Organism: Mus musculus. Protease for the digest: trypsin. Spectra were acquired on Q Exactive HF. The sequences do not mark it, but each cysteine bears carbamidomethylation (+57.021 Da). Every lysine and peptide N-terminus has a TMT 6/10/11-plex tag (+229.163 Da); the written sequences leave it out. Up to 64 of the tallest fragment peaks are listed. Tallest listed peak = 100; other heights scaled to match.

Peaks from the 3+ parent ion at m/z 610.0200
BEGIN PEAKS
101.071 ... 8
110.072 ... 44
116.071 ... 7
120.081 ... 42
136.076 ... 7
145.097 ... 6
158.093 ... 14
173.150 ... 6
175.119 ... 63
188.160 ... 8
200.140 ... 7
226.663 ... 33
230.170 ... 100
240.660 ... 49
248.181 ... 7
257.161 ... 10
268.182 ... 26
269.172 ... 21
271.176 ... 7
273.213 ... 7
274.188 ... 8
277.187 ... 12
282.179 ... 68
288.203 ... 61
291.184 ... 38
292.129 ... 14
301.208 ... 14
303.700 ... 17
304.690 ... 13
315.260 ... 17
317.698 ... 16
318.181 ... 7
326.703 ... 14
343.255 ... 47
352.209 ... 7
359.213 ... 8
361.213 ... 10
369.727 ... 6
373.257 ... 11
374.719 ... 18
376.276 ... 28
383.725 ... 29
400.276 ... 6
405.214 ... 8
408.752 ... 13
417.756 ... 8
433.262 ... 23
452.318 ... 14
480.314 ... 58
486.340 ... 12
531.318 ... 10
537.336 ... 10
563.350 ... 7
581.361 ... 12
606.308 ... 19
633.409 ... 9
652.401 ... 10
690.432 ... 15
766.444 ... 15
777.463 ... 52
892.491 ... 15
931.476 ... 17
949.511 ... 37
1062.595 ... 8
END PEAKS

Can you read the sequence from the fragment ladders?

The precursor's neutral mass is 1827.038 Da, given m/z 610.0200 and charge 3+.

y ladder, starting at 19.018 for water plus a proton, read from the C-terminus:
y1 175.119: +156.101 = R
y2 274.188: +99.069 = V
y3 373.257: +99.069 = V
y4 486.340: +113.083 = L/I
y5 633.409: +147.069 = F
y6 690.432: +57.023 = G
y7 777.463: +87.031 = S
y8 892.491: +115.028 = D
y9 949.511: +57.020 = G
y10 1062.595: +113.084 = L/I
MH+ - last y ion: 765.45 = a gap of unknown composition

The b ions, taken from the N-terminus, build up from a proton (1.007):
b1 343.255: +342.248 = L/I with the terminal +229.16
b2 480.314: +137.059 = H
b3 581.361: +101.047 = T
b4 652.401: +71.040 = A
b5 766.444: +114.043 = N

LHTANLGDSGFLVVR, calculated mass 1827.021 Da, is the peptide that was matched. The ladders do not distinguish L from I.

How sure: 90%
Identified fragments:
imm H	110.072
imm F	120.081
y1-NH3	158.093
y1	175.119
intact tag	230.170
b2(2+)	240.660
y2-NH3	257.161
y2	274.188
b3-H2O(2+)	282.179
b3(2+)	291.184
internal-SGF	292.129
a1	315.260
b4-H2O(2+)	317.698
internal-GFL	318.181
b4(2+)	326.703
b1	343.255
y3	373.257
b5-H2O(2+)	374.719
b5(2+)	383.725
internal-SGFL	405.214
a2	452.318
b2	480.314
y4	486.340
b3-H2O	563.350
b3	581.361
y5	633.409
b4	652.401
y6	690.432
b5	766.444
y7	777.463
y8	892.491
y9	949.511
y10	1062.595